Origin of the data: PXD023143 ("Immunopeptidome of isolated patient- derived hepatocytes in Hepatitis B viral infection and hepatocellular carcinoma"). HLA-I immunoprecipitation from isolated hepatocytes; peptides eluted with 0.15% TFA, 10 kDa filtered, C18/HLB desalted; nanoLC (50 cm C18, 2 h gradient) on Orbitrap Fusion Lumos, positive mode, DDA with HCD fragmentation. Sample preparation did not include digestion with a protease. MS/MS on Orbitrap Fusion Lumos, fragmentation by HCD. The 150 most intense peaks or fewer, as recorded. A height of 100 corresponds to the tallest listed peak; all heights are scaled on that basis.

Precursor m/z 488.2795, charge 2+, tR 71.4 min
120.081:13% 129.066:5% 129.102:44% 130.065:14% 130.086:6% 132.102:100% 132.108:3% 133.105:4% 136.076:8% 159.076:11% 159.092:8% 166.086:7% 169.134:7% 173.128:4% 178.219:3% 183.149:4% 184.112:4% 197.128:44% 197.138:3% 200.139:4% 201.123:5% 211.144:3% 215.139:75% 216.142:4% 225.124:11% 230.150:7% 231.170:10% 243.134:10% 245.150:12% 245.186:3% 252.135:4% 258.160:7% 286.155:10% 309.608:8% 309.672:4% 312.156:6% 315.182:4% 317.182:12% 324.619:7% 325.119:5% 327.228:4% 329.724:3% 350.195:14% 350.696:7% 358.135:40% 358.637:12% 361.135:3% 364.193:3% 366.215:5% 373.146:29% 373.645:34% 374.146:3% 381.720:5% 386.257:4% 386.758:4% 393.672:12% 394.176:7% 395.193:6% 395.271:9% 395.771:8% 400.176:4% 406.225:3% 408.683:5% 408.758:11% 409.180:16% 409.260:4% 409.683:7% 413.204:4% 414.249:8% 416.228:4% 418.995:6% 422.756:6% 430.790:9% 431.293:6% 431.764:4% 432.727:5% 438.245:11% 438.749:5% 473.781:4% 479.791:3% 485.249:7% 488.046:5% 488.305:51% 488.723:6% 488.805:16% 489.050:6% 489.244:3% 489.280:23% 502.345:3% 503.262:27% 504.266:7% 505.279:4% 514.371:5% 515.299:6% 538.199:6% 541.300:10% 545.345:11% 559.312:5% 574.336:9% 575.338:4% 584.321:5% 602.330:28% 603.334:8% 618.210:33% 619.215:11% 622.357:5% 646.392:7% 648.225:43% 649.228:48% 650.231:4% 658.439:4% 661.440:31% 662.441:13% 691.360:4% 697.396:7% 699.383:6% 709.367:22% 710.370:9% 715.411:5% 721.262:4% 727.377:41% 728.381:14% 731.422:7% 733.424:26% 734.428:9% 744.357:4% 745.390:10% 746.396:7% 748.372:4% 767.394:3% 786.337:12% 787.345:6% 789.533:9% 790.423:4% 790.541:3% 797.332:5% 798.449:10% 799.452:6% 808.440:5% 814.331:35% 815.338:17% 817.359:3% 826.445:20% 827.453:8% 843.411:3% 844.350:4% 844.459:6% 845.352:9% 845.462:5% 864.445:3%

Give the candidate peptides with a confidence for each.
ELSTKWVL (confidence 0.99)

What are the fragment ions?
y1 +L at 132.102, y2 +V at 231.170, y4 +KW at 545.345, y5 +T at 646.392, y6 +S at 733.424, b2 +EL at 243.134, b5 +STK at 559.312, b6 +W at 745.390, b7 +V at 844.459, y6-H2O at 715.411, b2-H2O at 225.124, b3-H2O at 312.156, b4-H2O at 413.204, b5-H2O at 541.300, b6-H2O at 727.377, b6-H2O^2+ at 364.193, b7-H2O at 826.445, a2 at 215.139, int. STK at 317.182, int. KWV at 414.249, int. TKW at 416.228, int. STKW at 503.262, int. TKWV at 515.299, imm(W) at 159.092, y1 13C at 133.105, a2 13C at 216.142, int. STKW 13C at 504.266, b6-H2O 13C at 728.381, y6 13C at 734.428, b6 13C at 746.396, b7-H2O 13C at 827.453, b7 13C at 845.462

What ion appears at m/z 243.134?
The signal at m/z 243.134 is annotated b2: the first 2 residues (EL), charge 1+.

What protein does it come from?
Glucokinase regulatory protein (GCKR, Q14397), residues 479 to 486.